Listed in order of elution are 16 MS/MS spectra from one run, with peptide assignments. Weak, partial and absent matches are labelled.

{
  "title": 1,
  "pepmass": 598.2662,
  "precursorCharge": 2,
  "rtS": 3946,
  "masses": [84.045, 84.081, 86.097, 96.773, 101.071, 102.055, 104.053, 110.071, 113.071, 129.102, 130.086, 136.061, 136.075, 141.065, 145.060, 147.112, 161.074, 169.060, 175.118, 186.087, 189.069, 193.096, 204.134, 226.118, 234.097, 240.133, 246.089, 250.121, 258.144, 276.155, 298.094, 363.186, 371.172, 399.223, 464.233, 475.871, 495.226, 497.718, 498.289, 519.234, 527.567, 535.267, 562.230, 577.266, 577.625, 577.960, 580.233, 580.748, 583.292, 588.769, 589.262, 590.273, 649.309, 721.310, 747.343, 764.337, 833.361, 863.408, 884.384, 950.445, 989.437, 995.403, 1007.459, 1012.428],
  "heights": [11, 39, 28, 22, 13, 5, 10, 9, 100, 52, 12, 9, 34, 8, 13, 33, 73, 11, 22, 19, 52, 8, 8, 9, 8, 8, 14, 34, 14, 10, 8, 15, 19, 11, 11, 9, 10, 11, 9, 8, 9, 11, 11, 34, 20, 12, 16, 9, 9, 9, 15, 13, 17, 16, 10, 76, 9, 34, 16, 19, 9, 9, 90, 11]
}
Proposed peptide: GMGSVDNATSEK (99%)
Molecular formula: C46H78N14O21S
Monoisotopic mass: 1194.5187 Da
Share of listed intensity explained: 52%
Bonds covered: 10 of 11
Peak assignments: 1007.459 [y10], 764.337 [y7], 161.074 [a2], 189.069 [b2], 129.102 [y1-H2O], 84.081 [immonium K-NH3], 863.408 [y8], 147.112 [y1], 950.445 [y9], 186.087 [NA internal], 649.309 [y6], 363.186 [y3], 589.262 [prec-H2O^2], 246.089 [b3], 258.144 [y2-H2O], 145.060 [GS internal], 130.086 [y1-NH3], 464.233 [y4], 84.045 [immonium E-H2O], 535.267 [y5], 276.155 [y2], 104.053 [immonium M], 495.226 [y10-H2O^2], 989.437 [y10-H2O], 102.055 [immonium E]

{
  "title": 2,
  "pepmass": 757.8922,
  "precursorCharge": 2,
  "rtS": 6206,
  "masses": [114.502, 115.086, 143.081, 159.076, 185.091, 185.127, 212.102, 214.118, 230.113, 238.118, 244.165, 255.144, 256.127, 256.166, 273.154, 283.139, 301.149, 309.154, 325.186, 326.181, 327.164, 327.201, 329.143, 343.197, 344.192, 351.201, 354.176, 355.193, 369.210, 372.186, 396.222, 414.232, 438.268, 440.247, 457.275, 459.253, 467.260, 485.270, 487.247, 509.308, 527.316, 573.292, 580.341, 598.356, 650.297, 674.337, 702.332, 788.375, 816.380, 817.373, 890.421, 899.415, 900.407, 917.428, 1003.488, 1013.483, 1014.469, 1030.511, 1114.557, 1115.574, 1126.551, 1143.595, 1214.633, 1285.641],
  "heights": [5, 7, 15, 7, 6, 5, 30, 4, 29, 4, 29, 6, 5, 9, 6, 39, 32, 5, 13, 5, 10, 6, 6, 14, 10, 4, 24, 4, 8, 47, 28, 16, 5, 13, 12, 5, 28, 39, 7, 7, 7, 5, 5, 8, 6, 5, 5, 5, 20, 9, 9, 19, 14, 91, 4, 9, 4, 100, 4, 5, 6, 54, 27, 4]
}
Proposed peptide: AASAALITNT[Formyl]NSQPK (70%); AASAALITNTNS[Formyl]QPK (15%); AASAALIT[Formyl]NTNSQPK (5%)
Localization is not certain.
Peak assignments for the first candidate: 1030.511 [y9], 917.428 [y8], 1143.595 [y10], 372.186 [b5], 485.270 [b6], 283.139 [b4-H2O], 301.149 [b4], 212.102 [b3-H2O], 230.113 [b3], 244.165 [y2], 467.260 [b6-H2O], 1214.633 [y11], 354.176 [b5-H2O], 816.380 [y7], 899.415 [y8-H2O], 143.081 [b2], 900.407 [y8-NH3], 343.197 [SAAL internal], 457.275 [a6], 344.192 [a5], 256.166 [AAL internal], 1013.483 [y9-NH3], 598.356 [b7], 159.076 [AS internal], 115.086 [a2], 273.154 [a4], 702.332 [y6], 573.292 [y5], 459.253 [y4], 185.127 [AL internal], 580.341 [b7-H2O], 355.193 [y3-NH3]

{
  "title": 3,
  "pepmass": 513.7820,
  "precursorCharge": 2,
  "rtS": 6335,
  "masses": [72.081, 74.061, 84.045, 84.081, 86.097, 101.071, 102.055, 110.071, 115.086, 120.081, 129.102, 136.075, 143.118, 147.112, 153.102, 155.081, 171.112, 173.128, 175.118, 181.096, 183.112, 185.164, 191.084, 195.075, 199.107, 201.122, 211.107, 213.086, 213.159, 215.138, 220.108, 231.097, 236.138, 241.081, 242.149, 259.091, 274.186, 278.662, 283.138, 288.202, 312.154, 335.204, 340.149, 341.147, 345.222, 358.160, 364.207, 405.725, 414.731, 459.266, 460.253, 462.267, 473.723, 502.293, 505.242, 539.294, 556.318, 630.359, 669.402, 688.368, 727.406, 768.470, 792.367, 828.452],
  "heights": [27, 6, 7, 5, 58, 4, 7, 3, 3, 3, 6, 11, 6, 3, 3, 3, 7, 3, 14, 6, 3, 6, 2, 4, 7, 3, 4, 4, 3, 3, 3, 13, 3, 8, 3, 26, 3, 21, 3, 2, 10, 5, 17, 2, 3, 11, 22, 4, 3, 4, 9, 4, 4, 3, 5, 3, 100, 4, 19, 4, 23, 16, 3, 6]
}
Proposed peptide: Q[Deamidated]EVLPNAVR (99%)
Molecular formula: C44H75N13O15
Monoisotopic mass: 1025.5506 Da
Share of listed intensity explained: 65%
Bonds covered: 7 of 8
Peak assignments: 556.318 [y5], 86.097 [immonium L/I], 72.081 [immonium V], 259.091 [b2], 278.662 [y5^2], 669.402 [y6], 340.149 [b3-H2O], 768.470 [y7], 175.118 [y1], 231.097 [a2], 358.160 [b3], 241.081 [b2-H2O], 84.045 [immonium E-H2O], 171.112 [AV internal], 102.055 [a1], 185.164 [VL-CO internal], 143.118 [AV-CO internal], 335.204 [y6^2], 459.266 [y4], 213.159 [VL internal], 345.222 [y3], 539.294 [y5-NH3], 274.186 [y2], 283.138 [PNA internal]

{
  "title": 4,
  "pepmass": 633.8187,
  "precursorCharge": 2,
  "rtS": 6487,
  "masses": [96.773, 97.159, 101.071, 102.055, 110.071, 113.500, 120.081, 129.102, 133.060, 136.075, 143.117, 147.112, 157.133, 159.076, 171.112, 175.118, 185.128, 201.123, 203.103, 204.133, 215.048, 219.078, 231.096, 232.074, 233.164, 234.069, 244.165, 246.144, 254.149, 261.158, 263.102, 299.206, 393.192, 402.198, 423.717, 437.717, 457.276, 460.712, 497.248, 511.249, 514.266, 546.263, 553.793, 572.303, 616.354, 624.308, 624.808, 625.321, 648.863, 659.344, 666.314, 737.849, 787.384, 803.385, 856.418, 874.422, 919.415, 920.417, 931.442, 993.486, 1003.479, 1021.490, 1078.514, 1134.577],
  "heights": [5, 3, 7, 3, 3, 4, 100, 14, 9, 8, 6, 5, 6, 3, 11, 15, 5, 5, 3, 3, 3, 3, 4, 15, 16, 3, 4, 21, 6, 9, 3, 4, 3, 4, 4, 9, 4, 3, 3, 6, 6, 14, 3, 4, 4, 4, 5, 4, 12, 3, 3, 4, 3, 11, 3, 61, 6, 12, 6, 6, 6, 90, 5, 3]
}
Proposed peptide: KAVSADSSGAFIGG (99%)
Molecular formula: C54H87N15O20
Monoisotopic mass: 1265.6252 Da
Share of listed intensity explained: 62%
Bonds covered: 7 of 13
Peak assignments: 120.081 [immonium F], 1021.490 [b11], 874.422 [b10], 246.144 [y3], 233.164 [FI-CO internal], 171.112 [AV internal], 803.385 [b9], 437.717 [b10^2], 133.060 [y2], 261.158 [FI internal], 143.117 [AV-CO internal], 1003.479 [b11-H2O], 511.249 [b11^2], 624.808 [prec-H2O^2], 572.303 [b6], 299.206 [b3], 402.198 [b9^2], 457.276 [b5], 159.076 [SA internal], 856.418 [b10-H2O], 393.192 [b9-H2O^2], 1134.577 [b12]

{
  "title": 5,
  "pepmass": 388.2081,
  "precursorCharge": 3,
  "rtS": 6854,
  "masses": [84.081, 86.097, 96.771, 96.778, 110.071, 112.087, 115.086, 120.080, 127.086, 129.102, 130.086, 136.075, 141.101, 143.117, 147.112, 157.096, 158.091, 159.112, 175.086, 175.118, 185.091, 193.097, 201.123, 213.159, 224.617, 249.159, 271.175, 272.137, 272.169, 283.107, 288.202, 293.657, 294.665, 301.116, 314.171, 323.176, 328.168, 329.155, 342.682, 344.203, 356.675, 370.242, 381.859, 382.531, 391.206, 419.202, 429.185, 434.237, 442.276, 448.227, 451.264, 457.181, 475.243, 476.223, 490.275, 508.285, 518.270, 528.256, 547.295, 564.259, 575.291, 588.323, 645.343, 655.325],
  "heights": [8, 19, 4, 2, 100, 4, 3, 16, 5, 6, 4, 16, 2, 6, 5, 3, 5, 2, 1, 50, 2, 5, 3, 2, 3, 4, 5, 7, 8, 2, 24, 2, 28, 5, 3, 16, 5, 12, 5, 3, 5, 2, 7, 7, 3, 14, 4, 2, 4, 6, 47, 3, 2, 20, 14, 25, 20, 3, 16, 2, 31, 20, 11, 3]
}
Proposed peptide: [Carbamidomethyl]-RDFVHYLR (65%); RD[Carbamidomethyl]FVHYLR (5%); something unlisted (30%)
Localization is not certain.
Peak assignments for the first candidate: 110.071 [immonium H], 175.118 [y1], 451.264 [y3], 575.291 [b4], 294.665 [y4^2], 288.202 [y2], 588.323 [y4], 476.223 [b3], 86.097 [immonium L/I], 136.075 [immonium Y], 547.295 [a4], 120.080 [immonium F], 329.155 [b2], 382.531 [prec-NH3^3], 448.227 [a3], 356.675 [b5^2], 271.175 [y2-NH3], 158.091 [y1-NH3], 112.087 [immonium R-NH3], 475.243 [y7^2], 434.237 [y3-NH3]

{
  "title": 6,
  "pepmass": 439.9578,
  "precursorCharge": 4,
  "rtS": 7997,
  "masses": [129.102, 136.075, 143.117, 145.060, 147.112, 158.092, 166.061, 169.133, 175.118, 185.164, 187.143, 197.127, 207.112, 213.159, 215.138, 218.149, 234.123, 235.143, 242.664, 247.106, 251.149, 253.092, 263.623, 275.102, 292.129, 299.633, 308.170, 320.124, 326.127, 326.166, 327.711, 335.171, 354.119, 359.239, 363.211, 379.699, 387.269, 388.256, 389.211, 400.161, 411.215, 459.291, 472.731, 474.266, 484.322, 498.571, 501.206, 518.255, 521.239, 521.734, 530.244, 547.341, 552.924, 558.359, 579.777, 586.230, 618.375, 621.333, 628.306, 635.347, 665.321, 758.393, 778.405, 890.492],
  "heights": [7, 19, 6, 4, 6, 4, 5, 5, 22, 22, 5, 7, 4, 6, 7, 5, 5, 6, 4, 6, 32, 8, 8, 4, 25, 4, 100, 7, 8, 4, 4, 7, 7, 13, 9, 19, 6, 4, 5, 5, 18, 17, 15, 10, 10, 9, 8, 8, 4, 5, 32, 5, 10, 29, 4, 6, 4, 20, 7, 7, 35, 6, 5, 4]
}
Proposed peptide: FDHTPVDGEHFDLAR with an M+1 precursor (99%)
Molecular formula: C78H110N22O25
Monoisotopic mass: 1754.8012 Da
Share of listed intensity explained: 26%
Bonds covered: 11 of 14
Peak assignments: 530.244 [y9^2], 175.118 [y1], 621.333 [y5], 379.699 [y6^2], 472.731 [y8^2], 359.239 [y3], 474.266 [y4], 498.571 [y13^3], 501.206 [b4], 628.306 [y11^2], 758.393 [y6], 400.161 [b3], 521.734 [y9-NH3^2], 521.239 [y9-H2O^2], 299.633 [b5^2], 158.092 [y1-NH3], 579.777 [y10^2]

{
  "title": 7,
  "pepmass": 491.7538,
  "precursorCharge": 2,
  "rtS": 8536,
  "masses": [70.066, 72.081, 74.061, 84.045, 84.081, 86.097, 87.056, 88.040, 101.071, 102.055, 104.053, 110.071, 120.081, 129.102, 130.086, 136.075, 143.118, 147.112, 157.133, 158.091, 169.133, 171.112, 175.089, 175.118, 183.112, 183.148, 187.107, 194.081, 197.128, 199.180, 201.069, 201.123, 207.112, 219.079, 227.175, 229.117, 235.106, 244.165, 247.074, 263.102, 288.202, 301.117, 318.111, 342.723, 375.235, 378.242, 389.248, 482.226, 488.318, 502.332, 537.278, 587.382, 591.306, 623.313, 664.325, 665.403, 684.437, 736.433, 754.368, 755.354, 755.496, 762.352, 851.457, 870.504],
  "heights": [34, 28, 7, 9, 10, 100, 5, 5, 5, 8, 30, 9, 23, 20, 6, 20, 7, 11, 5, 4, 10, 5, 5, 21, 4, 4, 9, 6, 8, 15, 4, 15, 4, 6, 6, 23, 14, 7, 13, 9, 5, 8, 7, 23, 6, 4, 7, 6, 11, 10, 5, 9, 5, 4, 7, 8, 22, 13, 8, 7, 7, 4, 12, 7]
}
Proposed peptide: MDAYLTIR (99%)
Molecular formula: C43H71N11O13S
Monoisotopic mass: 981.4954 Da
Share of listed intensity explained: 36%
Bonds covered: 7 of 7
Peak assignments: 86.097 [immonium L/I], 104.053 [immonium M], 175.118 [y1], 136.075 [immonium Y], 736.433 [y6], 247.074 [b2], 851.457 [y7], 502.332 [y4], 665.403 [y5], 74.061 [immonium T], 389.248 [y3], 318.111 [b3], 219.079 [a2], 88.040 [immonium D], 288.202 [y2], 158.091 [y1-NH3]

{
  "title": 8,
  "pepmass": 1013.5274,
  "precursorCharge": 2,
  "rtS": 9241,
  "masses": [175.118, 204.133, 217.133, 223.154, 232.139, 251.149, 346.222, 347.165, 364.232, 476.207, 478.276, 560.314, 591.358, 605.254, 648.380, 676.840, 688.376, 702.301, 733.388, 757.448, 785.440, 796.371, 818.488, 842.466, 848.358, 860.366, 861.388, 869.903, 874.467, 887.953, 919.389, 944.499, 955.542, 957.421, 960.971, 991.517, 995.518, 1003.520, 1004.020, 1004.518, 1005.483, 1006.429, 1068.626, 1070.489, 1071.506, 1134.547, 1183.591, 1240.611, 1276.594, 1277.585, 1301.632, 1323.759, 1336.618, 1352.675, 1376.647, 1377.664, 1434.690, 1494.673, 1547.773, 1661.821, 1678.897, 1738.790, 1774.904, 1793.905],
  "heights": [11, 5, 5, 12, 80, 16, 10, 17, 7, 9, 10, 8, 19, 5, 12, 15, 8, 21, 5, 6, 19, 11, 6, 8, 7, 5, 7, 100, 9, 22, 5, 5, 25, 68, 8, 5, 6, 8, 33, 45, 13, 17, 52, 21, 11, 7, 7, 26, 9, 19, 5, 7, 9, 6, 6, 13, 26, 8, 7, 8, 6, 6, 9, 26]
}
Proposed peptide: HILNLGHGILPGTPEEN[Deamidated]GR with an M+1 precursor (90%)
Molecular formula: C88H141N27O28
Monoisotopic mass: 2024.0439 Da
Share of listed intensity explained: 65%
Bonds covered: 17 of 18
Peak assignments: 232.139 [y2], 957.421 [y9], 1068.626 [b10], 1004.518 [prec-NH3^2], 1004.020 [prec-H2O^2], 1793.905 [b17], 1240.611 [y12], 1434.690 [y14], 955.542 [b9], 887.953 [y17^2], 702.301 [y6], 785.440 [b7], 591.358 [b5], 347.165 [y3], 251.149 [b2], 1377.664 [y13], 648.380 [b6], 223.154 [a2], 175.118 [y1], 478.276 [b4], 346.222 [b3-H2O], 1774.904 [y17], 476.207 [y4], 1661.821 [y16], 842.466 [b8], 1547.773 [y15], 364.232 [b3], 1183.591 [y11], 1323.759 [b13], 757.448 [a7], 1678.897 [b16], 605.254 [y5], 944.499 [y18^2], 860.366 [y8]

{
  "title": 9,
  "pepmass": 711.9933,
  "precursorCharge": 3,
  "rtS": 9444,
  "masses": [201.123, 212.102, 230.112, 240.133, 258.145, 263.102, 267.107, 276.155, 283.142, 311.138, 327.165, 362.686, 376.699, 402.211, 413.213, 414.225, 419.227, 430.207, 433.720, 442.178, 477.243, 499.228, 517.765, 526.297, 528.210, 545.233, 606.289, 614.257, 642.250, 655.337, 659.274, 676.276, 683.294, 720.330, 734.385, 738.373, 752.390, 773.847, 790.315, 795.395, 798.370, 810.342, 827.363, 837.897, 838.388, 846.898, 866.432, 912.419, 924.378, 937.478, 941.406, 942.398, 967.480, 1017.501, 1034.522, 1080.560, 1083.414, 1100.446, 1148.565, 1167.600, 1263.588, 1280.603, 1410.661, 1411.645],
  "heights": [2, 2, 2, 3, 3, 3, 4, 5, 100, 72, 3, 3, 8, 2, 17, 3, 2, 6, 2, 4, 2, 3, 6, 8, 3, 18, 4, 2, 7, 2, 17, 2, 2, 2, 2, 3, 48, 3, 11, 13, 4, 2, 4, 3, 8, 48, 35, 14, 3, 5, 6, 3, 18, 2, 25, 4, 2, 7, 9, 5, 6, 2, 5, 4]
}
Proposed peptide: YFMPGQFDNPANPE[Dehydrated]IHFK (30%); something unlisted (70%)
Peak assignments: 283.142 [a2], 311.138 [b2], 752.390 [y6], 846.898 [y15^2], 866.432 [y7], 1034.522 [y9], 659.274 [PGQFDN internal], 912.419 [y16^2], 1148.565 [y10], 838.388 [y15-NH3^2], 376.699 [y6^2], 1100.446 [b9], 517.765 [y9^2], 1263.588 [y11], 937.478 [y8], 1410.661 [y12], 442.178 [b3], 798.370 [y14^2], 837.897 [y15-H2O^2], 1017.501 [y9-NH3], 433.720 [y7^2], 1083.414 [b9-NH3], 655.337 [y5], 734.385 [y6-H2O], 212.102 [NP internal]

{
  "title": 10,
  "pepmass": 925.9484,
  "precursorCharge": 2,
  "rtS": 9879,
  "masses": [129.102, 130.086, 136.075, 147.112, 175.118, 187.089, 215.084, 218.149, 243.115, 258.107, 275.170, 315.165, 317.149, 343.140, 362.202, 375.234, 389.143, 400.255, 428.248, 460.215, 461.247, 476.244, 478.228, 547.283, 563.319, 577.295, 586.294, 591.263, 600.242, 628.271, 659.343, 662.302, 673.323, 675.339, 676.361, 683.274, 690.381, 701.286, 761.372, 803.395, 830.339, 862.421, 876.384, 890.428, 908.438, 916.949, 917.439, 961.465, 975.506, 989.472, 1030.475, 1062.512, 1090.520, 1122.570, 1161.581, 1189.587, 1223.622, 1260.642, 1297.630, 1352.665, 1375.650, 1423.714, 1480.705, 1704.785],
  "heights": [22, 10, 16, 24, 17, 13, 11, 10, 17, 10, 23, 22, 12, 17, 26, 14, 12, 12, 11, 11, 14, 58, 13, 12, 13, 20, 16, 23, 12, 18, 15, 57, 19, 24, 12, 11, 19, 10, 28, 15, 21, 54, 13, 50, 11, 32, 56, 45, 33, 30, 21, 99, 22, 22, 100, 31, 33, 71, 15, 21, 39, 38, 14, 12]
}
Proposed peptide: no reliable match

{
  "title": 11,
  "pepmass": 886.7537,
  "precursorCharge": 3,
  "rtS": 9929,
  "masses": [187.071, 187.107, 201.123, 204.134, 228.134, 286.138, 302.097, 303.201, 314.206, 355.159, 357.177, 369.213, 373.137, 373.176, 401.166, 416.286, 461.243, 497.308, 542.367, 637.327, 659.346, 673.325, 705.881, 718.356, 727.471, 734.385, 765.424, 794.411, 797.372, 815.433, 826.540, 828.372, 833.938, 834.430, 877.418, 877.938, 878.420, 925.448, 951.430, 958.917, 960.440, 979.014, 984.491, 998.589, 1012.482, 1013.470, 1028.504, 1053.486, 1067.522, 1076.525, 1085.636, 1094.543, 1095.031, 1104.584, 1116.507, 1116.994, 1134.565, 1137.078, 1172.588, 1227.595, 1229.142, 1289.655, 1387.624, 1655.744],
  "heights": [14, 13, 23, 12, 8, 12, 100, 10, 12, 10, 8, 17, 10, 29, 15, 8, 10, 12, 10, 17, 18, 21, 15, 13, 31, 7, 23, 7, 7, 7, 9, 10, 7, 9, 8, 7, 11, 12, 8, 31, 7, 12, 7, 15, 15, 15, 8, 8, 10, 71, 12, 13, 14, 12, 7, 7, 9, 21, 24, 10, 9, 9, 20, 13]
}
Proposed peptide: VGGLVDTVPPHDPAQQSGTGFC[Carbamidomethyl]FDR with an M+1 precursor (45%); something unlisted (55%)
Peak assignments: 958.917 [y17^2], 401.166 [y6^2], 878.420 [b18^2], 1116.507 [y20^2]

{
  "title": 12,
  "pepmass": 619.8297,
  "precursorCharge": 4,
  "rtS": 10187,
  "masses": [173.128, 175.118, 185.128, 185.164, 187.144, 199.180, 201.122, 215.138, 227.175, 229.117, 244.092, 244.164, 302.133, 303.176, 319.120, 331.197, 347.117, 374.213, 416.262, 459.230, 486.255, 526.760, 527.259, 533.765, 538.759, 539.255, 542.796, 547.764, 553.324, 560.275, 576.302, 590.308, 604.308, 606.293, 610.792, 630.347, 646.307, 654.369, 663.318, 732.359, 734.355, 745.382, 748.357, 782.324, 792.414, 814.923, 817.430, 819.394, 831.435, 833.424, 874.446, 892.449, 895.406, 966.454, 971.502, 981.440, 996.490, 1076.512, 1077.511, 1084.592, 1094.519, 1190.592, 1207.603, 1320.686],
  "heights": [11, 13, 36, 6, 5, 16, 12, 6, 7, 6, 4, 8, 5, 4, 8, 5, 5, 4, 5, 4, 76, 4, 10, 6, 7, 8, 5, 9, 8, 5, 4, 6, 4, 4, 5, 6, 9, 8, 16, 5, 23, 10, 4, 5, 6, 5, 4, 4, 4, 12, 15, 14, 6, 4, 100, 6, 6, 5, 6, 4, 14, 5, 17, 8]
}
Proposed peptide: ALLDQAN[Deamidated]LHSNTLIPGYTHLQR (30%); ALLDQANLHSN[Deamidated]TLIPGYTHLQR (25%); ALLDQANLHSNTLIPGYTHLQR with an M+1 precursor (20%); ALLDQ[Deamidated]ANLHSNTLIPGYTHLQR (10%)
A deamidated peptide is hard to tell from a heavier isotope of the unmodified one.
Peak assignments for the first candidate: 971.502 [y8], 486.255 [y8^2], 185.128 [b2], 199.180 [LL-CO internal], 874.446 [y7], 175.118 [y1], 201.122 [LD-CO internal], 654.369 [y5], 553.324 [y4], 227.175 [LL internal], 229.117 [LD internal], 215.138 [TL internal], 187.144 [TL-CO internal], 542.796 [y9^2], 416.262 [y3], 303.176 [y2], 1084.592 [y9], 817.430 [y6], 244.092 [DQ internal]

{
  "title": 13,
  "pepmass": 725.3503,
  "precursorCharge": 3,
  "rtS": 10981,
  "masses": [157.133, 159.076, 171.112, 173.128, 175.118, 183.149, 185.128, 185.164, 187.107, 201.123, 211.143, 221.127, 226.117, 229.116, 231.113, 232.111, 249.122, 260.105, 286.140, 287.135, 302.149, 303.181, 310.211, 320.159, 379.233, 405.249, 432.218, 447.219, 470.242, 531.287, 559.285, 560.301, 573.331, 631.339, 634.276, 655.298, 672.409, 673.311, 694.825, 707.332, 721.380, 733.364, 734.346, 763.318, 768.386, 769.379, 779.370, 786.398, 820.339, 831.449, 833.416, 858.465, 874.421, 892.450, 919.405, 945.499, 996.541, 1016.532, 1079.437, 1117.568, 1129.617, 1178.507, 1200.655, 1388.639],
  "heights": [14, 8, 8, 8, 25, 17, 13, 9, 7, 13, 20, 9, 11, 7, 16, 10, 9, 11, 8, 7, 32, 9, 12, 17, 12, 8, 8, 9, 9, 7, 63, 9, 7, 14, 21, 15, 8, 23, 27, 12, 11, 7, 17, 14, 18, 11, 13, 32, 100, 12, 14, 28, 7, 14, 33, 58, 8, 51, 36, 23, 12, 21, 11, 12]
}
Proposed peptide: SAQTN[Deamidated]GLIPIVC[Carbamidomethyl]VGESDEQR (99%)
Molecular formula: C89H148N26O35S
Monoisotopic mass: 2173.0321 Da
Share of listed intensity explained: 39%
Bonds covered: 12 of 19
Peak assignments: 820.339 [y7], 1079.437 [y9], 919.405 [y8], 786.398 [b8], 694.825 [y12^2], 175.118 [y1], 673.311 [b7], 634.276 [y5], 1178.507 [y10], 768.386 [b8-H2O], 655.298 [b7-H2O], 763.318 [y6], 1388.639 [y12], 310.211 [PIV internal], 470.242 [PIVC[Carbamidomethyl] internal], 286.140 [N[Deamidated]GL internal], 996.541 [b10], 159.076 [b2], 432.218 [y3], 287.135 [b3]

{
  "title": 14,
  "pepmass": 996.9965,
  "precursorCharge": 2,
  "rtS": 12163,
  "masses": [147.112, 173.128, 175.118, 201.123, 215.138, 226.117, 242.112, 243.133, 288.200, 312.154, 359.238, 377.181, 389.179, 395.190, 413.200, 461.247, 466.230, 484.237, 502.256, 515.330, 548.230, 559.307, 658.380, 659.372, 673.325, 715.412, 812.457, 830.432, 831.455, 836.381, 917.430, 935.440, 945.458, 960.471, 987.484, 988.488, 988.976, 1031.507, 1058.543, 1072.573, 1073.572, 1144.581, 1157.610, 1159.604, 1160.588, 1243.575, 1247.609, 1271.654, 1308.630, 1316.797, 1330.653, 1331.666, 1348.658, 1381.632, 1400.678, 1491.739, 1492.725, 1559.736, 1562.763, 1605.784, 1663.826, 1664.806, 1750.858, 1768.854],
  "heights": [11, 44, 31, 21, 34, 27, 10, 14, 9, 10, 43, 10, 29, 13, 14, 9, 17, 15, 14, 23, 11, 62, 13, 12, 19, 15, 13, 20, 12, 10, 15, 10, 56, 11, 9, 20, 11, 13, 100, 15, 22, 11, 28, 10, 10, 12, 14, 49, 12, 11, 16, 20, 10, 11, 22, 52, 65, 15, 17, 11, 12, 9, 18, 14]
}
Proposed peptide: unassigned

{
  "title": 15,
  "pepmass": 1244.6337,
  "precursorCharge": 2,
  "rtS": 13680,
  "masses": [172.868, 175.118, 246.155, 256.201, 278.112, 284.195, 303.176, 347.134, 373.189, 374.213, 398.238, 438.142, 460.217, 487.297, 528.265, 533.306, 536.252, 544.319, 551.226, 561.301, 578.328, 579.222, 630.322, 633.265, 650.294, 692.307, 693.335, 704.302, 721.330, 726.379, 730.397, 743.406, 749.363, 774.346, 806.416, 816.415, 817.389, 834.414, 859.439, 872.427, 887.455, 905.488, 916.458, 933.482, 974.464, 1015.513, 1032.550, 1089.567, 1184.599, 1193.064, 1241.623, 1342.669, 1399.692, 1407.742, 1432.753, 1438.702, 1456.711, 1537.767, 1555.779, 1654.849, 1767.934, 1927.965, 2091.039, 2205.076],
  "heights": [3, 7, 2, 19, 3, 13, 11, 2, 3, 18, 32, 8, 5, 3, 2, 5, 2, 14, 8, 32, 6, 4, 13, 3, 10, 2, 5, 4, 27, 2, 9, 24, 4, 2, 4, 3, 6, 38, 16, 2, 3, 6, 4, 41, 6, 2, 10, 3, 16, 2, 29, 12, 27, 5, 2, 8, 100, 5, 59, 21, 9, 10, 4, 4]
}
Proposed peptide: [Carbamidomethyl]-LINYC[Carbamidomethyl]LVVGGTGPLDEWGIAGAR (65%); something unlisted (35%)
Peak assignments: 1456.711 [y15], 1555.779 [y16], 933.482 [b7], 834.414 [b6], 398.238 [b3], 561.301 [b4], 1241.623 [y12], 721.330 [b5], 1399.692 [y14], 1654.849 [y17], 256.201 [a2], 374.213 [y4], 1184.599 [y11], 859.439 [y8], 544.319 [y6], 284.195 [b2], 1342.669 [y13], 303.176 [y3], 1927.965 [y19], 1032.550 [b8], 730.397 [y7], 1767.934 [y18], 551.226 [INYC[Carbamidomethyl] internal], 438.142 [NYC[Carbamidomethyl] internal], 1438.702 [y15-H2O], 175.118 [y1], 817.389 [b6-NH3], 974.464 [y9], 905.488 [a7], 693.335 [a5], 533.306 [a4], 1537.767 [y16-H2O], 2205.076 [y21], 916.458 [b7-NH3], 704.302 [b5-NH3], 806.416 [a6], 2091.039 [y20], 487.297 [y5], 373.189 [C[Carbamidomethyl]LV internal], 278.112 [NY internal], 1089.567 [b9], 536.252 [YC[Carbamidomethyl]LV internal], 246.155 [y2]

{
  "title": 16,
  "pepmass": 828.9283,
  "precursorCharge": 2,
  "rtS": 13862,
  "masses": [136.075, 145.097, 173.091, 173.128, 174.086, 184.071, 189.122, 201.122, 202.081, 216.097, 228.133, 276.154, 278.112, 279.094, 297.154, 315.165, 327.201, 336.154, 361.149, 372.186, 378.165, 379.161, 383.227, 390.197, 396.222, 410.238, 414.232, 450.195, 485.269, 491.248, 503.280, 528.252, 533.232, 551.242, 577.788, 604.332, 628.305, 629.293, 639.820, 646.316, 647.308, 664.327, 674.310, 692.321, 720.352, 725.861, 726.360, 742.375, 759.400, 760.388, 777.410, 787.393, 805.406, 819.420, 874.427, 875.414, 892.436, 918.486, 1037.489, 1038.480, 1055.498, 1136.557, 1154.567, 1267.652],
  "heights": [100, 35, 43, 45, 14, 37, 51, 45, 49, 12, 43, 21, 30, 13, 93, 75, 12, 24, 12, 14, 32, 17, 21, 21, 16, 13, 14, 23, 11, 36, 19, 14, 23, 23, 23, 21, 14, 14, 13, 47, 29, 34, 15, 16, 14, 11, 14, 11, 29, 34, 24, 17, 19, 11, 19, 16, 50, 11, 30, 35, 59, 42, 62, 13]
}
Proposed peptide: TAYNTLLDYVINSLG (99%)
Molecular formula: C75H117N17O25
Monoisotopic mass: 1655.8407 Da
Share of listed intensity explained: 82%
Bonds covered: 12 of 14
Peak assignments: 136.075 [immonium Y], 297.154 [INS-H2O internal], 315.165 [INS internal], 1154.567 [b10], 1055.498 [b9], 189.122 [y2], 892.436 [b8], 202.081 [NS internal], 646.316 [b6-H2O], 201.122 [SL internal], 173.128 [SL-CO internal], 173.091 [b2], 228.133 [IN internal], 1136.557 [b10-H2O], 184.071 [NS-H2O internal], 491.248 [LDYV internal], 1038.480 [b9-NH3], 145.097 [a2], 664.327 [b6], 760.388 [b7-NH3], 378.165 [DYV internal], 278.112 [YN internal], 1037.489 [b9-H2O], 759.400 [b7-H2O], 336.154 [b3], 777.410 [b7], 533.232 [b5-H2O], 450.195 [b4], 551.242 [b5], 276.154 [y3], 390.197 [y4], 503.280 [y5], 874.427 [b8-H2O], 379.161 [YNT internal], 875.414 [b8-NH3], 372.186 [y4-H2O], 174.086 [NS-CO internal], 414.232 [VINS internal], 279.094 [DY internal], 1267.652 [b11], 327.201 [VIN internal], 361.149 [YNT-H2O internal], 216.097 [NT internal], 485.269 [y5-H2O]

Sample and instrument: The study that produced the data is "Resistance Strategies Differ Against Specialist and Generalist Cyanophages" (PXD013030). Conditions of this sample: organism: Synechococcus; treatment: cyanophage infection. Proteolysis was carried out with trypsin. Instrument = Q Exactive; fragmentation = HCD.